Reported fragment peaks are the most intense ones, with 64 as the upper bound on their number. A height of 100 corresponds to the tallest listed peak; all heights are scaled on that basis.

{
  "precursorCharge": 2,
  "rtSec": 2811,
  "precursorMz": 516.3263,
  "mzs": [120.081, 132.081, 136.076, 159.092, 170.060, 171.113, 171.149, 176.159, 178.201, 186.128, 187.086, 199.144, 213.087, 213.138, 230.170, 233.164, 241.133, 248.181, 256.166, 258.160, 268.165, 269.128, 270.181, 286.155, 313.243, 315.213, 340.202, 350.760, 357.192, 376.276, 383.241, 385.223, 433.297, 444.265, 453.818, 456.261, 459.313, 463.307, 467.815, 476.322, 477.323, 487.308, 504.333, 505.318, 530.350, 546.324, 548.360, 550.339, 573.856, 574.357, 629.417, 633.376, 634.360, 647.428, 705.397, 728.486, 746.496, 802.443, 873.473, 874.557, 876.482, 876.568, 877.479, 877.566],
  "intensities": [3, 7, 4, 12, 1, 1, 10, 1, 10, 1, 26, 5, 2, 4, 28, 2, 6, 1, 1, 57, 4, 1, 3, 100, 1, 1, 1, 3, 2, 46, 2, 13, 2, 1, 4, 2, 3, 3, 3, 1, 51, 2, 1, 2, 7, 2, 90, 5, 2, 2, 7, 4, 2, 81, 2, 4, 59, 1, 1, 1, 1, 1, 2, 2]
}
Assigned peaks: 286.155 = b2, 548.360 = y3, 647.428 = y4, 746.496 = y5, 258.160 = a2, 477.323 = y2, 376.276 = y1, 230.170 = tag ion, 385.223 = b3, 159.092 = imm. W, 171.149 = internal-VV-CO, 530.350 = y3-H2O, 629.417 = y4-H2O, 199.144 = internal-VV, 728.486 = y5-H2O, 270.181 = internal-VVA, 459.313 = y2-H2O, 456.261 = internal-WVVA, 171.113 = internal-VA, 315.213 = y4-H2O²⁺
Rank 1: VWVVATK[+229.1629]
Match confidence: secure
Explained intensity: 81%; Bonds covered: 5 of 6; Protein: Platelet-activating factor acetylhydrolase IB subunit beta (Pafah1b1, P63005); Position in protein: 260-266; Species: Mus musculus; Observed mass: 1030.638 Da

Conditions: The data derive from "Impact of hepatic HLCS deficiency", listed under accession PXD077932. The material is from Mus musculus. Experimental condition: run type: fraction series; material: liver; genotype: Hlcs floxed; time: 24 h fasted; tmt mix: eGFP-injected control and iCre-injected Hlcs liver knockout; fraction: 7. The peptides come from proteins digested with trypsin. Instrument: Orbitrap Fusion Lumos; fragmentation: HCD.